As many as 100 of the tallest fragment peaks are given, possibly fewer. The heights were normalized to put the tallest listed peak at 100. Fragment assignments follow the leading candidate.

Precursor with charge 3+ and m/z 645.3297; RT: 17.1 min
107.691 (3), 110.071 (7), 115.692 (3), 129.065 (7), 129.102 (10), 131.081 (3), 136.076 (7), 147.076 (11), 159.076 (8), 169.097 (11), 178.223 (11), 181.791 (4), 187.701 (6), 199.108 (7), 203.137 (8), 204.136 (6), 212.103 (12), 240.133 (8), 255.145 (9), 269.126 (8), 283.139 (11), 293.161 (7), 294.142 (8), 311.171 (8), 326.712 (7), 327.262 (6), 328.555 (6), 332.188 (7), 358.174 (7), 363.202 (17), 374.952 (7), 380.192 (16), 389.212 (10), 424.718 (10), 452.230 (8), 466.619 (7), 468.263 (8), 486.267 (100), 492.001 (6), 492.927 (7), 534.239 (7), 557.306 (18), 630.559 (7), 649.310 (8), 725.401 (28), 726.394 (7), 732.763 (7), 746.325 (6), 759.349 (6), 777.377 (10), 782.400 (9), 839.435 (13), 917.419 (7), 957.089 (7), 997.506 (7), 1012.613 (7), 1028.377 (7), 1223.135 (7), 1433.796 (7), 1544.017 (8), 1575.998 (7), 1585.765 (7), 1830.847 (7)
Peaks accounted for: y2 (204.14), y4 (332.19), y5 (389.21), y6 (486.27), y7 (557.31), y9 (725.40), y9^2 (363.20), y11 (839.44), y13 (997.51), b2 (212.10), b3 (311.17), y1-H2O (129.10), b3-H2O (293.16), b3-NH3 (294.14), b8-H2O (777.38), b19-NH3 (1585.77), int(AG) (129.07), int(GT-CO) (131.08), int(GT) (159.08), int(PA) (169.10), int(TP) (199.11), int(PAA) (240.13), int(GGPA) (283.14)
Peptide call: NPVGTPTQAAGTGGPAAPGGAGK (prob. 90%)
PTMs: none
Monoisotopic mass: 1932.9654 Da
Precursor mass error: +1.0 ppm
Intensity explained: 52%
Measured neutral mass: 1932.967 Da
Residues whose order the peaks leave open: N1-P2, G4-A10, G11-T12, P15-A16, G20-A21, G22-K23

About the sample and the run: Sample details: run type: standard. Acquired with HCD fragmentation. The peptides are synthetic standards.